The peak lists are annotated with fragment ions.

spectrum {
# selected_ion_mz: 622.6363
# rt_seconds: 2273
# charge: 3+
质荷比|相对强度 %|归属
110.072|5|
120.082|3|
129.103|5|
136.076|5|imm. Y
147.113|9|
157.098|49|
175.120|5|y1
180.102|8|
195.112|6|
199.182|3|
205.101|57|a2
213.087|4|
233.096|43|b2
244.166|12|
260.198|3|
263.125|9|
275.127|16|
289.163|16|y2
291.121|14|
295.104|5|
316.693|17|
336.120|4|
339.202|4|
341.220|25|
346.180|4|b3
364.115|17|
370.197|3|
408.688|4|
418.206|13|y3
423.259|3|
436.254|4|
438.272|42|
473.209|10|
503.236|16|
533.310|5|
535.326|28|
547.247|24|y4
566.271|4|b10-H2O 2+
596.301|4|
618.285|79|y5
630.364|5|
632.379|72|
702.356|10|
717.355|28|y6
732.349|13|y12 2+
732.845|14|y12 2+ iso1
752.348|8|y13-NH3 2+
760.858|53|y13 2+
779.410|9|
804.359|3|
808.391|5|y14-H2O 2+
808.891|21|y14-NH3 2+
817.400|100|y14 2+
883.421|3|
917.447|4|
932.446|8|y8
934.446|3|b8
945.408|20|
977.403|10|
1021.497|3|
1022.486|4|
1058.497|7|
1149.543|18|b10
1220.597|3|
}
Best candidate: TMLGPRYDSQVAEENR [99%]
Monoisotopic mass: 1864.8738 Da; Error: +7.1 ppm; Neutral mass: 1864.887 Da; Residues whose order the peaks leave open: T1-M2, P5-D8, S9-Q10

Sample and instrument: The analysed material came from Homo sapiens. Proteins were proteolysed with trypsin. Fragment ions were generated by HCD.